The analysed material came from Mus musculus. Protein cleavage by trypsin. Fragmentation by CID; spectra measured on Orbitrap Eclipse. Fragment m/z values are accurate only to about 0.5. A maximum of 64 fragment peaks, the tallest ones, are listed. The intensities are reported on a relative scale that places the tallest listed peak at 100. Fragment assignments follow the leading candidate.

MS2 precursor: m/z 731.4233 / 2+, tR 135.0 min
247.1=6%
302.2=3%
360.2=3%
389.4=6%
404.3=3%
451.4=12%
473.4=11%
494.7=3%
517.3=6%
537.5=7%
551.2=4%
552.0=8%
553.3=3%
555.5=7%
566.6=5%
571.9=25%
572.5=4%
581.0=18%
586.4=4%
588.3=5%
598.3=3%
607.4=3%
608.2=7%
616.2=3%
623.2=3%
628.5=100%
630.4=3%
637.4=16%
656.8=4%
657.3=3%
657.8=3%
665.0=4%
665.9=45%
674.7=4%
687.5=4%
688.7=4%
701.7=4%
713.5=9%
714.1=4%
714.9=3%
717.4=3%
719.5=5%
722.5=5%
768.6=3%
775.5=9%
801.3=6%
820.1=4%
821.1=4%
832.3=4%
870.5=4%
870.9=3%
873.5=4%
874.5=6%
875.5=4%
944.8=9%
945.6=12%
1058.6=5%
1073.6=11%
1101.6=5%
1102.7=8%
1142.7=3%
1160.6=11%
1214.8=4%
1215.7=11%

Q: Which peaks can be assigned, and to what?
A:
302.2,y3
389.4,y4
517.3,y5
630.4,y6
687.5,y7
873.5,y8
1058.6,y10
404.3,b1
775.5,b4
945.6,b6
1073.6,b7
1160.6,b8
572.5,b3-NH3
1142.7,b8-H2O
722.5,parent-H2O 2+

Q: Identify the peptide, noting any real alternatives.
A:
1. [TMTpro]-VANWGIQSLGL (almost certain, 99%)

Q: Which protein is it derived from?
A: Retinal-specific phospholipid-transporting ATPase ABCA4 (Abca4, O35600), residues 2049 to 2059.

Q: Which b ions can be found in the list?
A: b1, b4, b6, b7 and b8.

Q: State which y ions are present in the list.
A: y3, y4, y5, y6, y7, y8 and y10.

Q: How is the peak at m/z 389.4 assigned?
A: m/z 389.4 is labelled y4, which refers to the last 4 residues (SLGL), charge 1+.